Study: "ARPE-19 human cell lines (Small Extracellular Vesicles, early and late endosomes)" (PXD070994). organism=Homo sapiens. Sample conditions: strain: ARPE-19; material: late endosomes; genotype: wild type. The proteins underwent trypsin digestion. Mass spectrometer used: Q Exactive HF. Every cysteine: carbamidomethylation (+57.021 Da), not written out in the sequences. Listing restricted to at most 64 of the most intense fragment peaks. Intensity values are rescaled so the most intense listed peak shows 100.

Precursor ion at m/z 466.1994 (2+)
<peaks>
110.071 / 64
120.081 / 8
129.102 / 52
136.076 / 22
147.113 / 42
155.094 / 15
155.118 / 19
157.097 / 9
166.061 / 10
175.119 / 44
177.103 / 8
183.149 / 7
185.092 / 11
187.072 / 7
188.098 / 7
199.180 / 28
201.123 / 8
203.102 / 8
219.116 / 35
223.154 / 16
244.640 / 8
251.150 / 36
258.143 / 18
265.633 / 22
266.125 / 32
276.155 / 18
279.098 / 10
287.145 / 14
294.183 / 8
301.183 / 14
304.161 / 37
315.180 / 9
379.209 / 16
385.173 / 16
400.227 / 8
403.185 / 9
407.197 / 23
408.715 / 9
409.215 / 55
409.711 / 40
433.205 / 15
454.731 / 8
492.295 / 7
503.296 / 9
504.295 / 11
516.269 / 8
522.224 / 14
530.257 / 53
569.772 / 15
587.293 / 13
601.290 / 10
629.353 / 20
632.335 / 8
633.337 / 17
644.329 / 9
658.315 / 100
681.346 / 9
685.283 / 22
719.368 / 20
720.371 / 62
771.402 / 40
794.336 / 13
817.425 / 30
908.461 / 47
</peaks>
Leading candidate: M[Oxidation]VYDMEK
Match probability: 90%
Modifications: oxidation on M1 | Elemental formula: C39H62N8O14S2 | Calculated mass: 930.3827 Da | Precursor error: +1.7 ppm | Bonds covered: 5 of 6 | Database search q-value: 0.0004 | Protein's organism: Homo sapiens | Residues whose order the peaks leave open: M1-V2
Labelled peaks: 129.10 y1-H2O | 136.08 imm. Y | 147.11 y1 | 219.12 a2 | 258.14 y2-H2O | 276.16 y2 | 407.20 y3 | 522.22 y4 | 685.28 y5